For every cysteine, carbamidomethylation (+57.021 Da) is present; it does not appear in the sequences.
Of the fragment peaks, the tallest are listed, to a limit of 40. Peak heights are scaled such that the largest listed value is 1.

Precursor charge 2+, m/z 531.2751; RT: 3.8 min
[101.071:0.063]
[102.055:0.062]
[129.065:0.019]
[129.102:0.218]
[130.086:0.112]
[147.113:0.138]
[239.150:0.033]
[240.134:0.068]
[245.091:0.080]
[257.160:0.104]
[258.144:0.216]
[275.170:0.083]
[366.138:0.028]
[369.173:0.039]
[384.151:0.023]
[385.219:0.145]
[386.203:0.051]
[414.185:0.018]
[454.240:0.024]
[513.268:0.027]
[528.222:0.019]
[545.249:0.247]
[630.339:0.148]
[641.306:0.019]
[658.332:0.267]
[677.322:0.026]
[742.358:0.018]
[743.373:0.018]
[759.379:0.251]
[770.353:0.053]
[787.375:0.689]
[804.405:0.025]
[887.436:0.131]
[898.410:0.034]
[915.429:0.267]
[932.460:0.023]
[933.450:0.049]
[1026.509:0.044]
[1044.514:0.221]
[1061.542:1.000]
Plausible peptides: {"RLDCLEQK": "99%"}
PTMs: only the fixed ones
Matched intensity: 85%
Observed mass: 1060.536 Da
Residues the ladder does not order: R1-D3
What each peak is: 101.071 is imm Q; 102.055 is imm E; 129.102 is y1-H2O+; 130.086 is y1-NH3+; 147.113 is y1+; 257.160 is y2-H2O+; 258.144 is y2-NH3+; 275.170 is y2+; 385.219 is b3+; 386.203 is y3-H2O+; 528.222 is b4-NH3+; 545.249 is b4+; 630.339 is a5+; 641.306 is b5-NH3+; 658.332 is b5+; 677.322 is y5+; 759.379 is a6+; 770.353 is b6-NH3+; 787.375 is b6+; 887.436 is a7+; 898.410 is b7-NH3+; 915.429 is b7+; 1061.542 is precursor+

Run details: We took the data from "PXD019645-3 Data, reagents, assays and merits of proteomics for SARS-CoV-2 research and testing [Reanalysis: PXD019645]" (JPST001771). Conditions of this sample: material: cells. Protease: trypsin. Analysis was carried out on Orbitrap Fusion Lumos.